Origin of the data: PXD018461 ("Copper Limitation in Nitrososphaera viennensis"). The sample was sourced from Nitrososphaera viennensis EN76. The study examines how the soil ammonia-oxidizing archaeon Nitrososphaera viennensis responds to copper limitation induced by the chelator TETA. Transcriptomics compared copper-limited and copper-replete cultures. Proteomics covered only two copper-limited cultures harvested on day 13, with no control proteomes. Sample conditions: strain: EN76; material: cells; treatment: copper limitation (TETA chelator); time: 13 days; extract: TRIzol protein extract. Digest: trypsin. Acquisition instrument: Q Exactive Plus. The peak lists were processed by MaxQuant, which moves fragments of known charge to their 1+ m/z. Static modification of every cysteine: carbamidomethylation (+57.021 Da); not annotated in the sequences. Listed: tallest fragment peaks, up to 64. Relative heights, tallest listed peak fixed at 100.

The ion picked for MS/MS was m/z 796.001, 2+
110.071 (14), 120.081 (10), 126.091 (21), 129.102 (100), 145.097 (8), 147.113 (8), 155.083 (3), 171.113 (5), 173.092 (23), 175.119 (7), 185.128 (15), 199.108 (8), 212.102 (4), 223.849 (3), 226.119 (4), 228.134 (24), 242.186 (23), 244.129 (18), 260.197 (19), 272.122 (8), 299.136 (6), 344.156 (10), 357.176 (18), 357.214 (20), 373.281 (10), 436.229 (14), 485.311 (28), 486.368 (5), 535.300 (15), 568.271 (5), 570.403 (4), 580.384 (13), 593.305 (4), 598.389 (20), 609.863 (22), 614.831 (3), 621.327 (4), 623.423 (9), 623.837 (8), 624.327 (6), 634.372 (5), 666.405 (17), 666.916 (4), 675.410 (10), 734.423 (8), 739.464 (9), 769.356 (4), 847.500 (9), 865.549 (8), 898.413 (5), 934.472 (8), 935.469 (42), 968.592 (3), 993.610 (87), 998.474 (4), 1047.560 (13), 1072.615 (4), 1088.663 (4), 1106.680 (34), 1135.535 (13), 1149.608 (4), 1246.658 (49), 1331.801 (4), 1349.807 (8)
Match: IKDKIGALEHLLLK
How sure: confident
Molecular formula: C74H131N19O19
Calculated monoisotopic mass: 1589.9869 Da
Matched intensity: 56%
Bonds covered: 11 of 13
Explained peaks:
147.113 → y1 +K
260.197 → y2 +L
373.281 → y3 +L
486.368 → y4 +L
623.423 → y5 +H
865.549 → y7 +LE
993.610 → y9 +GA
1106.680 → y10 +I
1349.807 → y12 +DK
675.410 → y12++
739.464 → y13++ +K
242.186 → b2 +IK
357.214 → b3 +D
485.311 → b4 +K
598.389 → b5 +I
609.863 → b11++
1331.801 → b12 +L
666.405 → b12++
129.102 → y1-H2O
580.384 → b5-H2O
171.113 → IG internal
185.128 → AL internal
244.129 → KD internal
110.071 → immonium H